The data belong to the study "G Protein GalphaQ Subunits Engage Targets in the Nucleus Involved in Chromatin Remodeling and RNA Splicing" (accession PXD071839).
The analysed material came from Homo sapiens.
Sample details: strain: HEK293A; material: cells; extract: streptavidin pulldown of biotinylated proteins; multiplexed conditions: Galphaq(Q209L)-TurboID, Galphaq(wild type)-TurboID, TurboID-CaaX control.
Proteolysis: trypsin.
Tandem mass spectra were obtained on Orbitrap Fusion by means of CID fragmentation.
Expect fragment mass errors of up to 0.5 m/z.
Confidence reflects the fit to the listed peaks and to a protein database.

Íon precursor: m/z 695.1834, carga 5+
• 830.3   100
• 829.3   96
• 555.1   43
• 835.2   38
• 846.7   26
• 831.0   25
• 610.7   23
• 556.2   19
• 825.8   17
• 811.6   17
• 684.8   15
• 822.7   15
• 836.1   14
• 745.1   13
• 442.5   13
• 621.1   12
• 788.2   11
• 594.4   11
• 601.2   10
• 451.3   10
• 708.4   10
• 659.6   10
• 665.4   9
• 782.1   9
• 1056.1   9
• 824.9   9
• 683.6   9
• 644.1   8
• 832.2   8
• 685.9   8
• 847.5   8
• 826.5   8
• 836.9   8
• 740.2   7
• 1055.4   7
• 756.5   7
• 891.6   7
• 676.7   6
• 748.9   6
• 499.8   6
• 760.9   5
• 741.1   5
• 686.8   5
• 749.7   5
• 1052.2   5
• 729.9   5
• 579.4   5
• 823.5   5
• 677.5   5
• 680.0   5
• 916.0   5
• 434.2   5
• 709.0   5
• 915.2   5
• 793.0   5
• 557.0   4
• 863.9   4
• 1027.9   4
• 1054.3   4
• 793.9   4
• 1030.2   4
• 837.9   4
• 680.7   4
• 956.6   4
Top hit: (tmtpro)-EK(tmtpro)YQEEFEHFQQELDK(tmtpro)K(tmtpro)
Posterior probability: 99%
Modified residues: a TMTpro tag on the N-terminus, a TMTpro tag on K2, a TMTpro tag on K16 and a TMTpro tag on K17
Formula: C133[13C]28H247N29[15N]8O46
Theoretical neutral mass: 3470.8828 Da
Error: -0.6 ppm
Explained intensity: 13%
Protein match: Protein ERGIC-53 (LMAN1, P49257)
Order not fixed by the main ion series: E1-E5, F7-E8, E13-D15
Ions assigned:
442.5 → y(2)²⁺
451.3 → y(1)
621.1 → y(5)²⁺
644.1 → b(5)²⁺
659.6 → b(10)³⁺
708.4 → b(6)²⁺
822.7 → y(8)²⁺
846.7 → b(8)²⁺